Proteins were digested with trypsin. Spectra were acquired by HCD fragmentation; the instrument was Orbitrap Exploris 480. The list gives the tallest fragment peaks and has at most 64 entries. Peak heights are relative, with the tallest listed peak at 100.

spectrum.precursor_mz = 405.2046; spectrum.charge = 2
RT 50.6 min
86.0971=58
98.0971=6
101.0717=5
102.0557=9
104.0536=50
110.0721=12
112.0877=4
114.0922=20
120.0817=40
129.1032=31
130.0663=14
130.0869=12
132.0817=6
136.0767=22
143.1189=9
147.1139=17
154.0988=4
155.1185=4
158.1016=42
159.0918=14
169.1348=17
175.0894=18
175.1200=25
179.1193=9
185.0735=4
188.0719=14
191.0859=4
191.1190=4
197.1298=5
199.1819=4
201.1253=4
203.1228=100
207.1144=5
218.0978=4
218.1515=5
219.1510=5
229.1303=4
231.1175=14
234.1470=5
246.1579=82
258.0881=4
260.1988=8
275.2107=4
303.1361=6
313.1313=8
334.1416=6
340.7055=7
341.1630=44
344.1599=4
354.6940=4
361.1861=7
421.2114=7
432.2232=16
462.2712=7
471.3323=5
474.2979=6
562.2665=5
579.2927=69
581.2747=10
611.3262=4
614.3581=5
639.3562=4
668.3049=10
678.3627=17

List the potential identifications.
MVFADAR - 99%

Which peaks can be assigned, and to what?
104.0536 [imm M]; 112.0877 [imm R-NH3]; 120.0817 [imm F]; 175.1200 [y1+]; 203.1228 [a2+]; 229.1303 [y2-NH3+]; 231.1175 [b2+]; 246.1579 [y2+]; 334.1416 [int. FAD]; 344.1599 [y3-NH3+]; 361.1861 [y3+]; 432.2232 [y4+]; 562.2665 [y5-NH3+]; 579.2927 [y5+]; 678.3627 [y6+]

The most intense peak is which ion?
The m/z 203.1228 peak is a2+, meaning the first 2 residues (MV), charge 1+, minus CO.

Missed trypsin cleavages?
Zero missed sites.